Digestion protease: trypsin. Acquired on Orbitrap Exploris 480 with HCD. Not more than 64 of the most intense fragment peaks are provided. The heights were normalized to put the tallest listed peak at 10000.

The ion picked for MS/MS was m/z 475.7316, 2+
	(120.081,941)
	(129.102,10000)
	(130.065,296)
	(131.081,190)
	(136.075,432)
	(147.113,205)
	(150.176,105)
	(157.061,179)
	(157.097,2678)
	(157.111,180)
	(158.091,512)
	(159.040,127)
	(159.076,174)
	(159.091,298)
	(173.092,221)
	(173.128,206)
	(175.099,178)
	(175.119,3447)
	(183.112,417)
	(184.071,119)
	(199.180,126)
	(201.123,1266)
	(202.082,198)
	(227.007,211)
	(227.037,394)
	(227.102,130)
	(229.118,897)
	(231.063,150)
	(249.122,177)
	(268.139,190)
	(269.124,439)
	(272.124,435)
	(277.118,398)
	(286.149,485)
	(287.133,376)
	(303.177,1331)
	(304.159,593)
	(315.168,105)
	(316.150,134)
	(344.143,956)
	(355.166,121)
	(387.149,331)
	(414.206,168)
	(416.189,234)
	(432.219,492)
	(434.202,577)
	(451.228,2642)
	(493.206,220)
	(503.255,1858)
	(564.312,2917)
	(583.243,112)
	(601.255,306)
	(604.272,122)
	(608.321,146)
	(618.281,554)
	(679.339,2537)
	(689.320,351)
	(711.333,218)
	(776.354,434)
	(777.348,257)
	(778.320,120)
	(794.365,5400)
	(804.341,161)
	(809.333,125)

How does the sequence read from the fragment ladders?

The precursor appears at m/z 475.7316 with charge 2+; its neutral mass is 949.449 Da.

y series, read from the C-terminus, starting from water plus a proton (19.018):
y1 175.119: +156.101 = R
y2 304.159: +129.040 = E
y3 451.228: +147.069 = F
y4 564.312: +113.084 = L/I
y5 679.339: +115.027 = D
y6 794.365: +115.026 = D
Remaining mass between the last y ion and MH+: 156.09 = a gap consistent with R, or G + V

b ions read from the N-terminal end; the starting point is a proton (1.007):
b 157.097: +156.090 = a gap consistent with R, or G + V
b 272.124: +115.027 = D
b 387.149: +115.025 = D

Reading, N- to C-terminus: [gap 156.090]DDLFER (unresolved stretches are given as masses). Read L as L or I.

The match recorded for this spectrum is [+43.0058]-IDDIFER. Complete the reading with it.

156.090 = [+43.0058]-I (calculated 156.090)
Whole peptide: calculated 949.451 Da, measured 949.449.

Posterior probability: 0.85
Fragment annotation:
- 129.102: a1
- 794.365: y6
- 175.119: y1
- 564.312: y4
- 157.097: b1
- 451.228: y3
- 679.339: y5
- 201.123: int DI-CO
- 344.143: int DDI
- 120.081: imm. F
- 229.118: int DI
- 304.159: y2
- 434.202: y3-NH3
- 158.091: y1-NH3
- 286.149: y2-H2O
- 272.124: b2
- 277.118: int FE
- 287.133: y2-NH3
- 387.149: b3
- 249.122: int FE-CO